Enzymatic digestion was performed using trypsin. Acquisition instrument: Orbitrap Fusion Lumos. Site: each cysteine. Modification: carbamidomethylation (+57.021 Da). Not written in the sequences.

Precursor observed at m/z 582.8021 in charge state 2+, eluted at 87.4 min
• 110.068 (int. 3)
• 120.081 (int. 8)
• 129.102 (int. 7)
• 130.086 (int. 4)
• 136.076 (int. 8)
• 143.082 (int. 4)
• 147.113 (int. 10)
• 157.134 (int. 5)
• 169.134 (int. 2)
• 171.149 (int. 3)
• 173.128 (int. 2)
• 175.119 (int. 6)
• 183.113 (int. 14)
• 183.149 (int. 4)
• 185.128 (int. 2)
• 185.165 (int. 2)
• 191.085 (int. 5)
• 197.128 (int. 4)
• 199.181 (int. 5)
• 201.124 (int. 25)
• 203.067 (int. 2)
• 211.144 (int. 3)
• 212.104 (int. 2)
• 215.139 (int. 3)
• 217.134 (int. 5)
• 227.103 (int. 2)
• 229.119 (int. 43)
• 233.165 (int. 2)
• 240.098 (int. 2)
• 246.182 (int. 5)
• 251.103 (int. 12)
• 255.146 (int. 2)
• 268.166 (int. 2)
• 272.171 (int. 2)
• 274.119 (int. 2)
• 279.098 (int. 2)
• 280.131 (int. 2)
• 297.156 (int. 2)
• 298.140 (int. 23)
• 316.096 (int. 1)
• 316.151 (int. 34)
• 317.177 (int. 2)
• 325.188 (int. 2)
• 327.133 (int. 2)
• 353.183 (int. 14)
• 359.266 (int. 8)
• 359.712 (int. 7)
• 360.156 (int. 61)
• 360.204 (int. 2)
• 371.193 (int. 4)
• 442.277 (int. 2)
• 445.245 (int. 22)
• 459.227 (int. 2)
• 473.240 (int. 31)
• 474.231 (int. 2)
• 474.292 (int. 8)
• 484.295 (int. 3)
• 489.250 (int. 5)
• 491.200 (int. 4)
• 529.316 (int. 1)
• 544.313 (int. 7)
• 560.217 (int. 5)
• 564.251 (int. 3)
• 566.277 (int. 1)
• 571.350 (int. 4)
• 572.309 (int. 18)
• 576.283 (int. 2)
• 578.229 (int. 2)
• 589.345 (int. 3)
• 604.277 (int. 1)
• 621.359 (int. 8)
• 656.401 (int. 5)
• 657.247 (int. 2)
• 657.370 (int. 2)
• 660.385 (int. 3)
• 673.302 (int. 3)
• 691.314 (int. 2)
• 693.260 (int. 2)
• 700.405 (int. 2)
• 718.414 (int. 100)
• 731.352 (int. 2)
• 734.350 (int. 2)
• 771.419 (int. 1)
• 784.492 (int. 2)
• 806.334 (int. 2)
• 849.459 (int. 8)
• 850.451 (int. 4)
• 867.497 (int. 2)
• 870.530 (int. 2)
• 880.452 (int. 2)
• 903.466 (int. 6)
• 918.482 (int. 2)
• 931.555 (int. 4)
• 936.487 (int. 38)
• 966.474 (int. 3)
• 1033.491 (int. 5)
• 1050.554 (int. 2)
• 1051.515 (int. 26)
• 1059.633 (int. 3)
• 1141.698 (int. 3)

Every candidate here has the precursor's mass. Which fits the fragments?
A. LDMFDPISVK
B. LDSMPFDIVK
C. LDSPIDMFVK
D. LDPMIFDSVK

Best fit: B
b and y ion matches: 6 for A, 14 for B, 7 for C and 5 for D.

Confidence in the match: 99%
Ions assigned: imm(F) at 120.081, y1-H2O at 129.102, y1-NH3 at 130.086, y1 at 147.113, a2 at 201.124, int DS at 203.067, b2 at 229.119, y2 at 246.182, b3-H2O at 298.140, b3 at 316.151, y3 at 359.266, y6++ at 359.712, int PFD at 360.156, int PFDI at 473.240, y4 at 474.292, int MPFD at 491.200, int PFDIV at 572.309, y5 at 621.359, b6-H2O at 673.302, b6 at 691.314, y6-H2O at 700.405, y6 at 718.414, b7 at 806.334, y7 at 849.459, y8-H2O at 918.482, y8 at 936.487, y9 at 1051.515